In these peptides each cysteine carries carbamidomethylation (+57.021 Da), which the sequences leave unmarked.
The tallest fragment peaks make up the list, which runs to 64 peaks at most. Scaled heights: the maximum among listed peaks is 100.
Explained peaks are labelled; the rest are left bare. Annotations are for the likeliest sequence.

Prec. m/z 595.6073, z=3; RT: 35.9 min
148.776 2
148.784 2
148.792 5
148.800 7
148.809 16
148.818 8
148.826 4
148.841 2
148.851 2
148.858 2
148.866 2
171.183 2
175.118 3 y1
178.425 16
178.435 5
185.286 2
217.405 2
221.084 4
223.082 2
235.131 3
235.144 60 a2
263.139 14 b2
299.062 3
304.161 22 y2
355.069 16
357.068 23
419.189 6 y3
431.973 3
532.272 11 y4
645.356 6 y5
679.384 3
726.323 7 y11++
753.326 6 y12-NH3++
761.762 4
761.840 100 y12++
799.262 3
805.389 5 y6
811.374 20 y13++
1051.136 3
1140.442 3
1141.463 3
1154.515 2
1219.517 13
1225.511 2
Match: YVATRDNCCILDER (0.99)
Monoisotopic mass: 1783.7982 Da; Error: +1.1 ppm; Matched intensity: 60%; Cleavages seen: 9 of 13; Source protein: Fibrinogen gamma chain (FGG, P02679); Position in protein: 27-40; Measured neutral mass: 1783.800 Da

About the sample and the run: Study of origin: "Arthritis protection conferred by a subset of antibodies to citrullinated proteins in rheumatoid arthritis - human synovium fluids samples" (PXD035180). Derived from Homo sapiens. Sample conditions: material: synovial fluid, immunoprecipitated; clinical group: rheumatoid arthritis. The digest was prepared with trypsin. Acquired on Orbitrap Fusion Lumos with HCD.